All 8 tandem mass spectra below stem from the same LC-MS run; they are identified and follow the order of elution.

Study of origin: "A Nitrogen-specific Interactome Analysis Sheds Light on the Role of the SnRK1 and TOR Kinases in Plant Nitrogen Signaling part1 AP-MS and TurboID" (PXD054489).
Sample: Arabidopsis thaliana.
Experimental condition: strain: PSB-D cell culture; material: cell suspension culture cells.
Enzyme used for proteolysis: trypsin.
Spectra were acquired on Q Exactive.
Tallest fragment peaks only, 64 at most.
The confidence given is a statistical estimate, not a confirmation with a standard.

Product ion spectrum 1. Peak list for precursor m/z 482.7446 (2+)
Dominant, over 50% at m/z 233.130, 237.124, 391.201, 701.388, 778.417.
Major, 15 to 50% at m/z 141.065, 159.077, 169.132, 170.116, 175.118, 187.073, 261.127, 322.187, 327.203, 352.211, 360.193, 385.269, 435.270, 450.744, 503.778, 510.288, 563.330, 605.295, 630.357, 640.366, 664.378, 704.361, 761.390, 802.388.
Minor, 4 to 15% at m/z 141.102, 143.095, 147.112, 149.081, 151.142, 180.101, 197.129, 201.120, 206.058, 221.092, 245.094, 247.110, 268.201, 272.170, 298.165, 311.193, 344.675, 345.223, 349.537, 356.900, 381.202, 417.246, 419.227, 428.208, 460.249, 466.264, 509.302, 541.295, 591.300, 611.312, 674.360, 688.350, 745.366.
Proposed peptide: GENTQLFR
P(correct): 0.99
Other contenders: nothing close
Precursor mass error: -2.8 ppm | Cleavages seen: 6 of 7 | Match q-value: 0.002 | From protein: COP9 signalosome complex subunit 1 (CSN1, P45432) | Neutral mass: 963.475 Da
Fragment assignments: 175.118 = y1; 322.187 = y2; 435.270 = y3; 563.330 = y4; 664.378 = y5; 778.417 = y6; 187.073 = b2; 761.390 = y6-NH3; 381.202 = y6-NH3²⁺; 159.077 = a2

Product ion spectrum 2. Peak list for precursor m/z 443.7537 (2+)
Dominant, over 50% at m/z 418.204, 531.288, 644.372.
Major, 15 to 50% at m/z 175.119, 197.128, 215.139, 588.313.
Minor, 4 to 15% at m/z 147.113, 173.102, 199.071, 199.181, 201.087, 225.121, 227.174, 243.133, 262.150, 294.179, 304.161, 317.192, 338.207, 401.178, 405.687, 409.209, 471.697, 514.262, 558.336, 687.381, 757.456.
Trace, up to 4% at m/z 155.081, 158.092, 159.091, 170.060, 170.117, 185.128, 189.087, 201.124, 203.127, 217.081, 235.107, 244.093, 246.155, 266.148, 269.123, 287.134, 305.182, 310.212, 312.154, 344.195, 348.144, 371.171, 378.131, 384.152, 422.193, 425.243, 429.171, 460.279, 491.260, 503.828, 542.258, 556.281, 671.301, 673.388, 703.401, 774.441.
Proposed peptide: ELIINER
P(correct): 0.99
Other contenders: nothing close
Precursor mass error: +1.0 ppm | Cleavages seen: 6 of 6 | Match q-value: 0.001 | Neutral mass: 885.493 Da
Fragment assignments: 175.119 = y1; 304.161 = y2; 418.204 = y3; 531.288 = y4; 266.148 = y4²⁺; 644.372 = y5; 757.456 = y6; 243.133 = b2; 158.092 = y1-NH3; 287.134 = y2-NH3; 401.178 = y3-NH3; 514.262 = y4-NH3; 225.121 = b2-H2O; 338.207 = b3-H2O; 215.139 = a2; 199.181 = internal-LI-CO; 227.174 = internal-LI; 244.093 = internal-NE

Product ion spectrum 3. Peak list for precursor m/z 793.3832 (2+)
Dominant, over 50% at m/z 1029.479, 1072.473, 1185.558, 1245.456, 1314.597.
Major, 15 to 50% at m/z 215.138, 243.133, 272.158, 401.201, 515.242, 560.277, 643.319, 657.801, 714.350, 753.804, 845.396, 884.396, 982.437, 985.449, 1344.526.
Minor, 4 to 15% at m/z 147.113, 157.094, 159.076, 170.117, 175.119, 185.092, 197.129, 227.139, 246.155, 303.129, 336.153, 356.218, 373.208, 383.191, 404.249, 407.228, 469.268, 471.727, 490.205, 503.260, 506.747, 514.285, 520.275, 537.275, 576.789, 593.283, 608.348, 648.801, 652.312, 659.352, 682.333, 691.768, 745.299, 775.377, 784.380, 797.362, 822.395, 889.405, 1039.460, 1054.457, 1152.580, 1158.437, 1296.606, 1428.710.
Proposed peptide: SAIELSTSDYDKEK
P(correct): 0.99
Other contenders: nothing close
Precursor mass error: -0.0 ppm | Cleavages seen: 10 of 13 | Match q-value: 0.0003 | Neutral mass: 1584.752 Da
Fragment assignments: 147.113 = y1; 404.249 = y3; 682.333 = y5; 797.362 = y6; 884.396 = y7; 985.449 = y8; 1072.473 = y9; 1185.558 = y10; 593.283 = y10²⁺; 1314.597 = y11; 657.801 = y11²⁺; 714.350 = y12²⁺; 159.076 = b2; 272.158 = b3; 401.201 = b4; 514.285 = b5; 1054.457 = y9-H2O; 648.801 = y11-H2O²⁺; 383.191 = b4-H2O; 373.208 = a4; 784.380 = parent-H2O²⁺; 215.138 = internal-IE-CO; 243.133 = internal-IE; 356.218 = internal-IEL

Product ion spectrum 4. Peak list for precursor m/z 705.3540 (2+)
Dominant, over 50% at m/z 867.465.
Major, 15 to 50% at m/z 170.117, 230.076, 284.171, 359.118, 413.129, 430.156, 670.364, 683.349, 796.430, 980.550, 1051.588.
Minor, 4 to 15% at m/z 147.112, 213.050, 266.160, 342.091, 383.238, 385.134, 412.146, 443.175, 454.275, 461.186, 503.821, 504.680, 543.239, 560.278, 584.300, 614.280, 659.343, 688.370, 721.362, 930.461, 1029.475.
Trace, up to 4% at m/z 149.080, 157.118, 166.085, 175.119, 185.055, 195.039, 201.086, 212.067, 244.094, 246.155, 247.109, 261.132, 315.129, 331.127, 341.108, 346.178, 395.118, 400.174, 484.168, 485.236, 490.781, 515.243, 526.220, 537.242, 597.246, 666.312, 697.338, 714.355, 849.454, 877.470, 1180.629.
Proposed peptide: DNEAIAINDAVHK
P(correct): 0.99
Other contenders: nothing close
Precursor mass error: -0.9 ppm | Cleavages seen: 10 of 12 | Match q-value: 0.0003 | Neutral mass: 1408.693 Da
Fragment assignments: 147.112 = y1; 284.171 = y2; 383.238 = y3; 454.275 = y4; 683.349 = y6; 796.430 = y7; 867.465 = y8; 980.550 = y9; 490.781 = y9²⁺; 1051.588 = y10; 1180.629 = y11; 230.076 = b2; 359.118 = b3; 430.156 = b4; 543.239 = b5; 614.280 = b6; 266.160 = y2-H2O; 666.312 = y6-NH3; 849.454 = y8-H2O; 212.067 = b2-H2O; 213.050 = b2-NH3; 341.108 = b3-H2O; 342.091 = b3-NH3; 412.146 = b4-H2O; 413.129 = b4-NH3; 597.246 = b6-NH3; 331.127 = a3; 515.243 = a5; 201.086 = internal-EA; 244.094 = internal-NE; 315.129 = internal-NEA

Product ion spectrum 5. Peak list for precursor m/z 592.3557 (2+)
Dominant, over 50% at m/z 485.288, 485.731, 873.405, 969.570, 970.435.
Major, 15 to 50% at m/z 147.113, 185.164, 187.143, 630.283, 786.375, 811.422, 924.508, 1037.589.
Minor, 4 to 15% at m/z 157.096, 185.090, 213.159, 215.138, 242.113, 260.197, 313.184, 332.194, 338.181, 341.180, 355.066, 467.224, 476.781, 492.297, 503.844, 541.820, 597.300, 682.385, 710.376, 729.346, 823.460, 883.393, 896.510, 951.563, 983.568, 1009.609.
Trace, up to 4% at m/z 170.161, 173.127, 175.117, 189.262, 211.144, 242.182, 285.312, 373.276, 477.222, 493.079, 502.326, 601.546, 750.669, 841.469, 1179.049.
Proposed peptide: TLPVRDEILK
P(correct): 0.99
Other contenders: nothing close
Precursor mass error: -0.3 ppm | Cleavages seen: 6 of 9 | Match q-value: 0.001 | Neutral mass: 1182.697 Da
Fragment assignments: 147.113 = y1; 260.197 = y2; 373.276 = y3; 502.326 = y4; 969.570 = y8; 485.288 = y8²⁺; 541.820 = y9²⁺; 215.138 = b2; 682.385 = b6; 811.422 = b7; 924.508 = b8; 1037.589 = b9; 951.563 = y8-H2O; 476.781 = y8-NH3²⁺; 187.143 = a2; 896.510 = a8; 597.300 = internal-PVRDE; 710.376 = internal-PVRDEI

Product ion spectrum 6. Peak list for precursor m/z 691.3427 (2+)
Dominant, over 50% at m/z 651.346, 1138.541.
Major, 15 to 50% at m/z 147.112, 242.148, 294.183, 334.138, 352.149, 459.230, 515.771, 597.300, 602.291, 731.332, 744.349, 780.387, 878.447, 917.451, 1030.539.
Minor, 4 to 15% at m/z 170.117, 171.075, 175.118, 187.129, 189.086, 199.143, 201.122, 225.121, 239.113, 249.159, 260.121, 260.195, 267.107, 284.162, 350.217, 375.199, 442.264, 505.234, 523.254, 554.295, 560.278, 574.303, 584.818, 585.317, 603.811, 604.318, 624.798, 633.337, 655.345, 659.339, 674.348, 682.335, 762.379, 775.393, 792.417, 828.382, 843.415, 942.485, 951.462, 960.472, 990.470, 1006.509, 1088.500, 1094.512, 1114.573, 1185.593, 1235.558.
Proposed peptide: STYIHEPPYFK
P(correct): 0.99
Other contenders: nothing close
Precursor mass error: -0.4 ppm | Cleavages seen: 8 of 10 | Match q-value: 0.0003 | Neutral mass: 1380.671 Da
Fragment assignments: 147.112 = y1; 294.183 = y2; 554.295 = y4; 651.346 = y5; 780.387 = y6; 917.451 = y7; 459.230 = y7²⁺; 1030.539 = y8; 515.771 = y8²⁺; 597.300 = y9²⁺; 189.086 = b2; 352.149 = b3; 602.291 = b5; 731.332 = b6; 828.382 = b7; 1088.500 = b9; 1235.558 = b10; 762.379 = y6-H2O; 171.075 = b2-H2O; 334.138 = b3-H2O; 682.335 = parent-H2O²⁺; 239.113 = internal-HE-CO; 267.107 = internal-HE

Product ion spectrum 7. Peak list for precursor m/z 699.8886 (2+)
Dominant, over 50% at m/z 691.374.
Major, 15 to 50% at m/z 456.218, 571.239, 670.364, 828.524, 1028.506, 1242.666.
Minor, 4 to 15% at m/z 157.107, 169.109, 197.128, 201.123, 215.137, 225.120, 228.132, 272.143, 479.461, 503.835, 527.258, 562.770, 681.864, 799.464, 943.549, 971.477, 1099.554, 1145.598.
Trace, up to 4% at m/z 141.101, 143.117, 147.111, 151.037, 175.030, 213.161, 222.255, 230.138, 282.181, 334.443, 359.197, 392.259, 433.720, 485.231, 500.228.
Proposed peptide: RPSDDLISLLNR
P(correct): 0.90
Other contenders: nothing close
Precursor mass error: -0.0 ppm | Cleavages seen: 4 of 11 | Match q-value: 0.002 | Neutral mass: 1397.763 Da
Fragment assignments: 828.524 = y7; 943.549 = y8; 1145.598 = y10; 1242.666 = y11; 456.218 = b4; 571.239 = b5; 157.107 = y1-H2O; 433.720 = b8-H2O²⁺; 691.374 = parent-NH3²⁺; 201.123 = internal-IS; 228.132 = internal-LN

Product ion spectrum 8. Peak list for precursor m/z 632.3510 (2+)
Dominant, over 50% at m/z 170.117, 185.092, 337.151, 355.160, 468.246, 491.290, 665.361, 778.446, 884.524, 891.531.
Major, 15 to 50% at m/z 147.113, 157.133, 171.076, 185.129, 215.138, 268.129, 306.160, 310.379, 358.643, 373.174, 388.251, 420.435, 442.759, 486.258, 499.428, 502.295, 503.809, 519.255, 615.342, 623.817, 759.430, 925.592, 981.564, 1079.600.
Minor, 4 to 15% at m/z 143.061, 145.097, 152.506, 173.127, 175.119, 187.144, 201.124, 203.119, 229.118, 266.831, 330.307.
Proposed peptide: [Acetyl]-AATSLLYNQLK
P(correct): 0.99
Other contenders: nothing close
Precursor mass error: +0.3 ppm | Cleavages seen: 7 of 10 | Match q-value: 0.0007 | Neutral mass: 1262.687 Da
Fragment assignments: 147.113 = y1; 388.251 = y3; 502.295 = y4; 665.361 = y5; 778.446 = y6; 891.531 = y7; 1079.600 = y9; 185.092 = b2; 373.174 = b4; 486.258 = b5; 268.129 = b3-H2O; 355.160 = b4-H2O; 468.246 = b5-H2O; 173.127 = internal-SL-CO; 201.124 = internal-SL; 519.255 = internal-LYNQ